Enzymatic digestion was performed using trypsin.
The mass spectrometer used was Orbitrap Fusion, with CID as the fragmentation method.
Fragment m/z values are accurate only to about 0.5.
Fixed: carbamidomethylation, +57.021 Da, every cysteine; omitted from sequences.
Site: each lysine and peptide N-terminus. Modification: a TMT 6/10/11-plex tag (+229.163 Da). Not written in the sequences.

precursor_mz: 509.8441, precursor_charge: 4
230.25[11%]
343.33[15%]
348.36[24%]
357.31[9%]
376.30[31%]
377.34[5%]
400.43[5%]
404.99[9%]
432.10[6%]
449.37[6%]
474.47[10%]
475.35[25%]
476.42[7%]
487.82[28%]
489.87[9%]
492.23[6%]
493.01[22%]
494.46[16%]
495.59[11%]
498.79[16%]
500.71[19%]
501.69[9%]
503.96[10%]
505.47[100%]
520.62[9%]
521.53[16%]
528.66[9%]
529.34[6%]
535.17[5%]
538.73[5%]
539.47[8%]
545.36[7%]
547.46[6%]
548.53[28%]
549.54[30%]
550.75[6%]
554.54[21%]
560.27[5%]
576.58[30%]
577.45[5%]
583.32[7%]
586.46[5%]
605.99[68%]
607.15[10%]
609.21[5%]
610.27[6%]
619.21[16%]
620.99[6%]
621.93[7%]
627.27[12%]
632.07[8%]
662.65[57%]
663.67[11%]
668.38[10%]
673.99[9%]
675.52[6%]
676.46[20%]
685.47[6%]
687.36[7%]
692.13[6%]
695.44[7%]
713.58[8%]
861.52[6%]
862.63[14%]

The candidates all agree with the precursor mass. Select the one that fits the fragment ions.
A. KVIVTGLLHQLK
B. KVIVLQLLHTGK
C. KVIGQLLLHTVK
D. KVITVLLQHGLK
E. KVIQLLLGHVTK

Answer C: KVIGQLLLHTVK. The b and y ions that match come to 11 for A, 10 for B, 16 for C, 7 for D and 14 for E.

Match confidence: 99%
Interpreted peaks:
y4++	357.31
y1	376.30
y1 isotope	377.34
b3++	400.43
y2	475.35
y2 isotope	476.42
b5++	493.01
parent-H2O++++	505.47
b10+++	521.53
b6++	549.54
y3	576.58
y3 isotope	577.45
b7++	605.99
b8++	662.65
y4-H2O	695.44
y4	713.58